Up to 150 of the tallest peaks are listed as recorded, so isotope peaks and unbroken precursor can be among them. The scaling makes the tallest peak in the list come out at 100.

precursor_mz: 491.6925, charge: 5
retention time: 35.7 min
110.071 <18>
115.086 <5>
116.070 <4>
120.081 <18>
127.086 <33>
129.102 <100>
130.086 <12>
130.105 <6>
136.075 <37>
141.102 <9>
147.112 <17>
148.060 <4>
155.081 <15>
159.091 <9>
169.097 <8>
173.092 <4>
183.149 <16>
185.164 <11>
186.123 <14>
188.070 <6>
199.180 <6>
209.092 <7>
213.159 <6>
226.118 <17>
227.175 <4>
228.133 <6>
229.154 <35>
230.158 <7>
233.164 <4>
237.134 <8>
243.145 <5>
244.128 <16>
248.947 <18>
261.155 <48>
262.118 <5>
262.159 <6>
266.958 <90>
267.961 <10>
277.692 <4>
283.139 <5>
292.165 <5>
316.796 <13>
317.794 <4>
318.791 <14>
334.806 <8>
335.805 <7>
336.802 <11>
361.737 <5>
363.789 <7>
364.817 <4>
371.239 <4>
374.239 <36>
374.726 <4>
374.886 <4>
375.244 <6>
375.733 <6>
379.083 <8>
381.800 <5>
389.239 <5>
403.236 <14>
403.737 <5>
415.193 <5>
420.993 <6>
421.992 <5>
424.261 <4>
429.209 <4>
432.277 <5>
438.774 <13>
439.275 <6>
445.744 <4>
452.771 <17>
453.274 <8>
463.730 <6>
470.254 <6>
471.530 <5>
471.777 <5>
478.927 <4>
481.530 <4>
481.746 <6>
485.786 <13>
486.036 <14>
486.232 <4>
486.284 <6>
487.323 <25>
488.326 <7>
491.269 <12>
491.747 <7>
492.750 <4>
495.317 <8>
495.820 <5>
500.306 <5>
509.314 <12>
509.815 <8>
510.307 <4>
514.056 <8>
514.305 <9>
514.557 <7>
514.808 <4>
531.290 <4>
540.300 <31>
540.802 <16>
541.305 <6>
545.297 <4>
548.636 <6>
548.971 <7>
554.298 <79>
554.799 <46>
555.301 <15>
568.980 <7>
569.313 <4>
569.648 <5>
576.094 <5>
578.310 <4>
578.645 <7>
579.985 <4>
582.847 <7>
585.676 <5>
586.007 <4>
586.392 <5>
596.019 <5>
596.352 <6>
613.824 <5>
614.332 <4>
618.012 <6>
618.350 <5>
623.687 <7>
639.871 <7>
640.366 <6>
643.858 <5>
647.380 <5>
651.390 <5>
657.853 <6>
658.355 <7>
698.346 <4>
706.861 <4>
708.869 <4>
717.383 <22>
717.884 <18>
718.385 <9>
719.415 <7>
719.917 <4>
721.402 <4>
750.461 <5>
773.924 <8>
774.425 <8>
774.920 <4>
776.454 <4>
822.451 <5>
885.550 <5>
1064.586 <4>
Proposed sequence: GPGTKKVHVIFNYKGKNVLINK (high)
Molecular formula: C114H188N32O28
Calculated monoisotopic mass: 2453.4271 Da
Precursor mass error: -0.4 ppm
Bonds covered: 15 of 21
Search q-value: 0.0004
Protein match: Calreticulin (CALR, P27797)
Species: Homo sapiens
Annotation: 110.07 imm. H, 120.08 imm. F, 127.09 a2+, 129.10 y1-H2O+, 130.09 y1-NH3+, 130.11 y1-H2O+ M+1, 136.08 imm. Y, 147.11 y1+, 155.08 b2+, 243.15 y2-H2O+, 244.13 y2-NH3+, 261.16 y2+, 262.16 y2+ M+1, 374.24 y3+, 375.24 y3+ M+1, 403.24 b8++, 403.74 b8++ M+1, 452.77 b9++, 453.27 b9++ M+1, 487.32 y4+, 488.33 y4+ M+1, 500.31 b10-H2O++, 509.31 b10++, 509.82 b10++ M+1, 582.85 b11++, 585.68 b16+++, 586.01 b16+++ M+1, 586.39 y5+, 596.35 y15+++, 623.69 b17+++, 639.87 b12++, 640.37 b12++ M+1, 719.42 y12++, 719.92 y12++ M+1, 721.40 b13++, 885.55 y8+

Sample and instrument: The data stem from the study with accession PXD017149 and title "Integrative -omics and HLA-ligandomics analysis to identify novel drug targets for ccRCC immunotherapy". The sample was taken from Homo sapiens. Conditions of this sample: material: tumor tissue; clinical group: clear cell renal cell carcinoma; extract: HLA class II peptides (Tü39 and L243 immunoprecipitation). Prep note: protease digestion skipped. Fragment spectra were generated by HCD and measured on LTQ Orbitrap.